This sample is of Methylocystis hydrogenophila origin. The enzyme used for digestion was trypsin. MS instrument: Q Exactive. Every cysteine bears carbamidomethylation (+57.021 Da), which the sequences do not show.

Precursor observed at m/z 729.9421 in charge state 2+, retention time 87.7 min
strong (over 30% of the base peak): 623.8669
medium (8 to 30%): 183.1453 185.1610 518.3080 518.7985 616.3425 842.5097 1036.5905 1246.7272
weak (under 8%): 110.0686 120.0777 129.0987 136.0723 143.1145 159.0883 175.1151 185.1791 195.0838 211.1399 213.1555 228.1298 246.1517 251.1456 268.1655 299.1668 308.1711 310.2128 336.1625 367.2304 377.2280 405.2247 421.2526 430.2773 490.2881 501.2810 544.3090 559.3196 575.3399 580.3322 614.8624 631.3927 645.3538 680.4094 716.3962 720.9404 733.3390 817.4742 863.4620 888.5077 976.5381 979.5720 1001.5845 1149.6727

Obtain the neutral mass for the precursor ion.
Take the m/z, subtract 1.00728, multiply what remains by 2, and you get 1457.870 Da.

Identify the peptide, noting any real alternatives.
{"VIPIGHLIGEAIAR": "near certain"}

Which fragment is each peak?
| m/z | ion |
|---|---|
| 430.2773 | y4 |
| 559.3196 | y5 |
| 616.3425 | y6 |
| 842.5097 | y8 |
| 979.5720 | y9 |
| 490.2881 | y9^2 |
| 1036.5905 | y10 |
| 518.7985 | y10^2 |
| 1149.6727 | y11 |
| 575.3399 | y11^2 |
| 1246.7272 | y12 |
| 623.8669 | y12^2 |
| 680.4094 | y13^2 |
| 310.2128 | b3 |
| 614.8624 | y12-H2O^2 |
| 720.9404 | p-H2O^2 |
| 268.1655 | int(PIG) |
| 308.1711 | int(IGH) |
| 405.2247 | int(PIGH) |
| 421.2526 | int(IGHL) |
| 518.3080 | int(PIGHL) |
| 631.3927 | int(PIGHLI) |

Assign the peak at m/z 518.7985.
m/z 518.7985: y10^2, the last 10 residues (GHLIGEAIAR), charge 2+.